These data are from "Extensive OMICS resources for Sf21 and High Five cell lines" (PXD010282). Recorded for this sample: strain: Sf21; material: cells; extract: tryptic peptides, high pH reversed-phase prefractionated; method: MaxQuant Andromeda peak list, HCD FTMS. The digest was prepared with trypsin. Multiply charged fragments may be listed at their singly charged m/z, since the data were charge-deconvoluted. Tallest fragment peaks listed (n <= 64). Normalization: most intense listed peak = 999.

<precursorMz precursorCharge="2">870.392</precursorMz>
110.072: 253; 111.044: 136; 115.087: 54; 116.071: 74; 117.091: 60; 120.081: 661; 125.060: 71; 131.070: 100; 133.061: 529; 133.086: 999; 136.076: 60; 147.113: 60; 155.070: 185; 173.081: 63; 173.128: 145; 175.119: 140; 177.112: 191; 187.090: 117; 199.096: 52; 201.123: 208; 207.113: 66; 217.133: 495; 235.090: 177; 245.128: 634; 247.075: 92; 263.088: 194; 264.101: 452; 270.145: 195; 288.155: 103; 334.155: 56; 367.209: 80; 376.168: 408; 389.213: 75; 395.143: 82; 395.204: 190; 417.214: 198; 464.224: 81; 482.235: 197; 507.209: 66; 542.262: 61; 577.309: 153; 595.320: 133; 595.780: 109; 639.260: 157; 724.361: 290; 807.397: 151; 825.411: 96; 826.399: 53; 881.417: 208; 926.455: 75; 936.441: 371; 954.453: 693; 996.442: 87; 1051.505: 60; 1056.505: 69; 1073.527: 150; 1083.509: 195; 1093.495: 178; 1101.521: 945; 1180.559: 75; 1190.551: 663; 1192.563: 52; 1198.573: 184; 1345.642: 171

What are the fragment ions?
1101.521: b10+
954.453: b9+
120.081: F immonium
245.128: int(FP)
133.061: y1+
217.133: int(FP-CO)
264.101: y2+
376.168: int(PFM)
936.441: b9-H2O+
724.361: b7+
110.072: H immonium
201.123: int(SL)
482.235: b5+
1083.509: b10-H2O+
263.088: int(MM)
395.204: b4+
1198.573: b11+
1345.642: b12+
639.260: y5+
577.309: b6-H2O+
807.397: b8-H2O+
1073.527: a10+
173.128: int(SL-CO)
595.320: b6+
825.411: b8+
247.075: y2-NH3+
395.143: y3+
464.224: b5-H2O+
367.209: a4+
926.455: a9+
1180.559: b11-H2O+
507.209: int(ETEF)
542.262: b10-H2O++

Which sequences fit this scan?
{"SGLHSLETEFPFMMN": 0.99}

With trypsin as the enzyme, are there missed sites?
None.

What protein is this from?
(S)-3-amino-2-methylpropionate transaminase (LOC118266959, A0A9R0F161, Spodoptera frugiperda), residues 421 to 435.